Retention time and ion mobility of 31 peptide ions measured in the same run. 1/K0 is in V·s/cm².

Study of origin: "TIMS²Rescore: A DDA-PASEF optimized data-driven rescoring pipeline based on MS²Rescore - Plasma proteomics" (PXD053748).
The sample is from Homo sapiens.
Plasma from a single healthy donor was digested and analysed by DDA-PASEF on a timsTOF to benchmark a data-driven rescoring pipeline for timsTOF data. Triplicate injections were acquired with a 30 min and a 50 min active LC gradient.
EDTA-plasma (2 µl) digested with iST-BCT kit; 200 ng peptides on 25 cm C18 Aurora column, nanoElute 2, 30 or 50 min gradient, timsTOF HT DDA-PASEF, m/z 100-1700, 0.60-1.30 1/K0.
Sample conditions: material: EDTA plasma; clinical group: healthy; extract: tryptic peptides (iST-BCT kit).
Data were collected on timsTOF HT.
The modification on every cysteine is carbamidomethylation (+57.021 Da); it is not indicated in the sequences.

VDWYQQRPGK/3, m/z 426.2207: 16.2 min, 1/K0 0.698
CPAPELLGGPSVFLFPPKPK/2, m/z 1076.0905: 31.8 min, 1/K0 1.250
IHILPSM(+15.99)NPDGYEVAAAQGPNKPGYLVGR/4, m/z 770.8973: 25.1 min, 1/K0 1.000
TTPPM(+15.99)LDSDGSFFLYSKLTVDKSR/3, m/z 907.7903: 28.9 min, 1/K0 0.999
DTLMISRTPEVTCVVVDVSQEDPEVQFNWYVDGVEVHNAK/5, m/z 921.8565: 31.3 min, 1/K0 1.054
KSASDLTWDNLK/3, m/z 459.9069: 21.1 min, 1/K0 0.729
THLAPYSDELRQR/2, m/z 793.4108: 15.8 min, 1/K0 1.071
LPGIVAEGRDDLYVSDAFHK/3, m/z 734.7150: 26.3 min, 1/K0 0.967
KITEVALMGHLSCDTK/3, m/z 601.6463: 21.3 min, 1/K0 0.870
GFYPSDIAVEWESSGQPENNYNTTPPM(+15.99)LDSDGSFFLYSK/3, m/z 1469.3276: 32.4 min, 1/K0 1.171
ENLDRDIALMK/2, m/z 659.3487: 21.6 min, 1/K0 0.954
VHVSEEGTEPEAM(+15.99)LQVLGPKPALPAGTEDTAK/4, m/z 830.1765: 24.8 min, 1/K0 1.046
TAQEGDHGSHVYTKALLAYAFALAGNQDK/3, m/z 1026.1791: 30.9 min, 1/K0 1.092
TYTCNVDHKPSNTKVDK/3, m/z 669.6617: 9.3 min, 1/K0 0.855
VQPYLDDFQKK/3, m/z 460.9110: 19.6 min, 1/K0 0.750
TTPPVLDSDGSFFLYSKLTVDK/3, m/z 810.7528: 31.5 min, 1/K0 1.030
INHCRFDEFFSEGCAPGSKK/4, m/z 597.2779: 20.9 min, 1/K0 0.876
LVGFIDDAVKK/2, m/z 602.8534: 22.9 min, 1/K0 0.940
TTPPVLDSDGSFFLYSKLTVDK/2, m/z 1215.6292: 31.5 min, 1/K0 1.262
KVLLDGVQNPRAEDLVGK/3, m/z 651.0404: 21.6 min, 1/K0 0.907
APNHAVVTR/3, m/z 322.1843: 8.3 min, 1/K0 0.702
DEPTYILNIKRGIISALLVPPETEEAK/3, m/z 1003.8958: 32.3 min, 1/K0 1.102
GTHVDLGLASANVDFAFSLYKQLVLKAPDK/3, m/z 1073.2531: 32.7 min, 1/K0 1.175
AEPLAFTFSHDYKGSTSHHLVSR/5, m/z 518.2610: 20.9 min, 1/K0 0.804
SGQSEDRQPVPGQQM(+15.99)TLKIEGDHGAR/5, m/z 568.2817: 15.2 min, 1/K0 0.839
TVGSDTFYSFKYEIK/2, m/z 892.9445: 26.2 min, 1/K0 1.147
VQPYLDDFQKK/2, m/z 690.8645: 19.6 min, 1/K0 0.984
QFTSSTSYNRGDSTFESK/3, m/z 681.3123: 15.8 min, 1/K0 0.898
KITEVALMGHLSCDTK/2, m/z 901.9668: 21.3 min, 1/K0 1.109
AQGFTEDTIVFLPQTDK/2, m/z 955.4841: 30.7 min, 1/K0 1.141
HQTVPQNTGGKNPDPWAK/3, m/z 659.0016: 14.5 min, 1/K0 0.903